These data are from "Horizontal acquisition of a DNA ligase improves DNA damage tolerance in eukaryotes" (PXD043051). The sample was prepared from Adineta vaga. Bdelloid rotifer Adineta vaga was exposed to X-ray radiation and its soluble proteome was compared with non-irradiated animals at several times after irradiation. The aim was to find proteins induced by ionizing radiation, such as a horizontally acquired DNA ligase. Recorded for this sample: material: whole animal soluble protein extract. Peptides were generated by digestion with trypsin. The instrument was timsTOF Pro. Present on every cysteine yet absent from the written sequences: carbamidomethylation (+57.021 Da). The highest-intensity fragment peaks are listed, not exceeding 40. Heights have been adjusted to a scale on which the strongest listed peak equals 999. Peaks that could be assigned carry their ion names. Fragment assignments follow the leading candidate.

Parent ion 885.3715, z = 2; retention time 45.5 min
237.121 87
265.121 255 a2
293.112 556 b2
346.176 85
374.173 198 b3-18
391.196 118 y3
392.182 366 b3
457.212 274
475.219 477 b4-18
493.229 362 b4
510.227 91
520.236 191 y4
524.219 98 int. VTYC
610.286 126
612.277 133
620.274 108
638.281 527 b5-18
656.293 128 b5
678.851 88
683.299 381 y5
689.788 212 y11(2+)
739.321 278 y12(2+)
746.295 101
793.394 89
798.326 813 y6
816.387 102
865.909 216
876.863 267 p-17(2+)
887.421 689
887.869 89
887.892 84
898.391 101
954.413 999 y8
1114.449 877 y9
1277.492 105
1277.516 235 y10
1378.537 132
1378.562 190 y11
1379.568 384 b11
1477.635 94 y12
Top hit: EYVTYCGVDYETDR
Assignment confidence: confident, 99%
PTMs: only the fixed ones | Chemical formula: C76H108N18O29S | Calculated mass: 1768.7250 Da